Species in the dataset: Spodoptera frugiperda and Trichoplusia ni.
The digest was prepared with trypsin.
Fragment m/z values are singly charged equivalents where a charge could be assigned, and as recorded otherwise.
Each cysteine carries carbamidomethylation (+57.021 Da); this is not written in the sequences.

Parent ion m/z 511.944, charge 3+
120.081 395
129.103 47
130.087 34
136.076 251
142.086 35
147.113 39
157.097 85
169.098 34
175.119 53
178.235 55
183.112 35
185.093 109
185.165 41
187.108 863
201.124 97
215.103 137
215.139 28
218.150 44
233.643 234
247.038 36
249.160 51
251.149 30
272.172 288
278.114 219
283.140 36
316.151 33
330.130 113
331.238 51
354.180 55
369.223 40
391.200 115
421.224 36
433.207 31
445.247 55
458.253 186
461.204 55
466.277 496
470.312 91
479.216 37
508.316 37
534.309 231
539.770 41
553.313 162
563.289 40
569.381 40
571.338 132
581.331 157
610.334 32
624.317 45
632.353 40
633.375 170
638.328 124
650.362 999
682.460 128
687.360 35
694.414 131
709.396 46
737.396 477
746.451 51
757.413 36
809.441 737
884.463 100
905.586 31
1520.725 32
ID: LPGGAAGGGVFPSPPPR - 0.99
Chemical formula: C70H108N20O19 | Theoretical neutral mass: 1532.8100 Da | Share of listed intensity explained: 41% | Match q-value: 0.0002 | Taxon: Trichoplusia ni | Order taken from the database: L1-G9
Fragment assignments: {"175.119": "y_1", "272.172": "y_2", "369.223": "y_3", "466.277": "y_4", "233.643": "y_4^2", "553.313": "y_5", "650.362": "y_6", "638.328": "b_9", "737.396": "b_10", "884.463": "b_11", "632.353": "y_6-18", "563.289": "b_8-18", "610.334": "a_9", "709.396": "a_10", "283.140": "int. PGGA", "354.180": "int. PGGAA", "120.081": "Imm-F"}